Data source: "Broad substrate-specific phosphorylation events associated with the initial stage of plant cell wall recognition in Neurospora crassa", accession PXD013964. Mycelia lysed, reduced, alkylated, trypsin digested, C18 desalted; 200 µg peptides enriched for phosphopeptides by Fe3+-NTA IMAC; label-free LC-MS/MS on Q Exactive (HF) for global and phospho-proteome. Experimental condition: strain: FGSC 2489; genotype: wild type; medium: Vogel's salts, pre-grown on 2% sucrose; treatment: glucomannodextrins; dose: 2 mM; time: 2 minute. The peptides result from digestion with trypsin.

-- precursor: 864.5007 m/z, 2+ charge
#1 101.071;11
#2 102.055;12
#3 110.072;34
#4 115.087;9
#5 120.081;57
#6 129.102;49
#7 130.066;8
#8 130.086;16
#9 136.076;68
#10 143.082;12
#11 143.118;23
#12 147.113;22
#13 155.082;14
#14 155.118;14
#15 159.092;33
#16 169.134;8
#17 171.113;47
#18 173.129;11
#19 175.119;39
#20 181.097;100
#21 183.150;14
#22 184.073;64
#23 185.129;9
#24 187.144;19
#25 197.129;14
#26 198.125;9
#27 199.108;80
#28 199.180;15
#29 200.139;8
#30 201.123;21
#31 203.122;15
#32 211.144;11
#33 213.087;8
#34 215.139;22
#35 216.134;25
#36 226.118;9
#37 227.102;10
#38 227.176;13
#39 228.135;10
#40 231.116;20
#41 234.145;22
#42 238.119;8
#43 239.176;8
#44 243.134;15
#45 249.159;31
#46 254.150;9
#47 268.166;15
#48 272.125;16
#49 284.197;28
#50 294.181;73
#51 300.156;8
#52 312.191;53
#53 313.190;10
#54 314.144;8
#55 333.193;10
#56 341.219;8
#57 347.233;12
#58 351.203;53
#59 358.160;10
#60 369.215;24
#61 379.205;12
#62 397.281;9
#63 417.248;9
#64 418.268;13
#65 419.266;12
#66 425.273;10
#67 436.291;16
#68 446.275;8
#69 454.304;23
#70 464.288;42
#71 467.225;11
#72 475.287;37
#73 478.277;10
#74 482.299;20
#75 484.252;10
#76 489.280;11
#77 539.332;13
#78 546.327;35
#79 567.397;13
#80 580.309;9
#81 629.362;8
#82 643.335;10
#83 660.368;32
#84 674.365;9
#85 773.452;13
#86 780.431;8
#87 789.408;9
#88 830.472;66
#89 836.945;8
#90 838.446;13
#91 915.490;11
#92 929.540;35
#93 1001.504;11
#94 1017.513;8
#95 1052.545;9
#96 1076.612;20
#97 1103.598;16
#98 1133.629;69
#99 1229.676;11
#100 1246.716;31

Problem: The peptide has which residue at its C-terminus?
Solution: K = lysine.

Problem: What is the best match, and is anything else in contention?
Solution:
  GLPTILGFVGLNAGALSK - 90%

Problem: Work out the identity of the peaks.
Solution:
  294.18 int(LPT-H2O)
  1133.63 y12
  830.47 y9
  120.08 Imm-F
  351.20 b4-H2O
  312.19 int(LPT)
  129.10 y1-H2O
  171.11 b2
  464.29 b5-H2O
  475.29 y5
  546.33 y6
  929.54 y10
  660.37 y7
  1246.72 y13
  284.20 int(ILG)
  216.13 y2-H2O
  369.22 b4
  143.12 a2
  454.30 a5
  234.15 y2
  147.11 y1
  1076.61 y11
  482.30 b5
  130.09 y1-NH3
  268.17 b3
  418.27 y4
  773.45 y8
  347.23 y3
  1229.68 y13-NH3
  643.34 y7-NH3
  425.27 int(LPTI)
  313.19 int(AGAL)
  417.25 int(LGFV)
  314.14 int(NAGA)
  629.36 int(PTILGF)
  341.22 a4

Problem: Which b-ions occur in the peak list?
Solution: b2, b3, b4 and b5.